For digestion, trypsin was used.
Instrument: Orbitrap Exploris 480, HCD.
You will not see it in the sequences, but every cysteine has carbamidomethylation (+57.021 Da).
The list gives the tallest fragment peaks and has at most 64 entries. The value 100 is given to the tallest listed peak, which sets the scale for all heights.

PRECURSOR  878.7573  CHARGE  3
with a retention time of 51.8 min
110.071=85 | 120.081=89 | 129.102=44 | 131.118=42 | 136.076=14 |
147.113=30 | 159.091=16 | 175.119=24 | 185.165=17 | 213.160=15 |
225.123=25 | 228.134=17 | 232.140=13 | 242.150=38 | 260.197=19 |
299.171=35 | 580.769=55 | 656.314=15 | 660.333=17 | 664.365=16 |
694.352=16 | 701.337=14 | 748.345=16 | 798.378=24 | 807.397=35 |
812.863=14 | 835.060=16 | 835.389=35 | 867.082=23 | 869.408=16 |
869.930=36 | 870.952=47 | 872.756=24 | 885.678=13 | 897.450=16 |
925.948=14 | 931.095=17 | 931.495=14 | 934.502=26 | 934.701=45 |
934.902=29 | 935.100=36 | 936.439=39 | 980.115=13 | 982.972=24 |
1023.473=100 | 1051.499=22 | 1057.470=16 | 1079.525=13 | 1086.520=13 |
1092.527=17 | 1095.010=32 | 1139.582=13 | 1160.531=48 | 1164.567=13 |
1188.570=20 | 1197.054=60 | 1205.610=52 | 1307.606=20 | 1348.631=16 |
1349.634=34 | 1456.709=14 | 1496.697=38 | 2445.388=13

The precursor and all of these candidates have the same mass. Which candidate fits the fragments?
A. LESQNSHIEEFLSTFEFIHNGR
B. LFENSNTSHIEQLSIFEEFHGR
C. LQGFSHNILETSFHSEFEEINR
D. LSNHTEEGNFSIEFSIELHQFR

C, LQGFSHNILETSFHSEFEEINR. How many b and y ions does each candidate match? 2 for A, 2 for B, 20 for C and 2 for D.

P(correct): 0.99
Fragment assignments:
imm H 110.071
imm F 120.081
y1 175.119
b2-NH3 225.123
int NI 228.134
b2 242.150
b3 299.171
y9++ 580.769
y5 660.333
y12++ 748.345
y20+++ 798.378
y6 807.397
y13++ 812.863
y14++ 869.408
precursor-H2O+++ 872.756
b8 897.450
y15++ 925.948
y7 936.439
y16++ 982.972
y8 1023.473
y17++ 1051.499
y18++ 1095.010
b10 1139.582
y9 1160.531
y20++ 1197.054
y10 1307.606
b13-H2O 1456.709